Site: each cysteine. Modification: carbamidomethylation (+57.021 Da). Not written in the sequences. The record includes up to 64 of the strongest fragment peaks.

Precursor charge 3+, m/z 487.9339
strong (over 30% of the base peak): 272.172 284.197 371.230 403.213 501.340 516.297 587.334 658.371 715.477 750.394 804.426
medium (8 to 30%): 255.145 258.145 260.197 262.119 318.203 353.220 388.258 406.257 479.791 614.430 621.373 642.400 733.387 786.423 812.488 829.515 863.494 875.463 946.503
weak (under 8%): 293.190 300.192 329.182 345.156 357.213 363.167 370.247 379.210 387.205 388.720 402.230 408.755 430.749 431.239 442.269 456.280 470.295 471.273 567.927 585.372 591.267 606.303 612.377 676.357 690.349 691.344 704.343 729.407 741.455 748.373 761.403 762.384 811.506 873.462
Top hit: AKEIFSGAAALMPR - 99%
PTMs: none
Elemental formula: C65H108N18O18S
Intensity explained: 51%
Bond coverage: 10 of 13
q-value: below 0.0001
From protein: TPR domain protein (MXAN_2435, Q1D9L8)
Taxon: Myxococcus xanthus
Residues the ladder does not order: A1-E3, P13-R14
Fragment annotation: 255.15: y2-NH3+ | 258.15: internal-KE | 272.17: y2+ | 329.18: b3+ | 353.22: internal-KEI-H2O | 363.17: internal-FSGA | 371.23: internal-KEI | 387.21: internal-AALM | 403.21: y3+ | 442.27: b4+ | 516.30: y4+ | 587.33: y5+ | 658.37: y6+ | 729.41: y7+ | 733.39: b7+ | 786.42: y8+ | 804.43: b8+ | 873.46: y9+ | 875.46: b9+ | 946.50: b10+

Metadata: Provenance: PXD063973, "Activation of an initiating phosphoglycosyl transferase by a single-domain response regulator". Species sampled: Myxococcus xanthus DK 1622. The sample: strain: DK1622 background; material: cells. The sample was digested using trypsin. Fragmentation was carried out by HCD, with Orbitrap Exploris 480 as the instrument.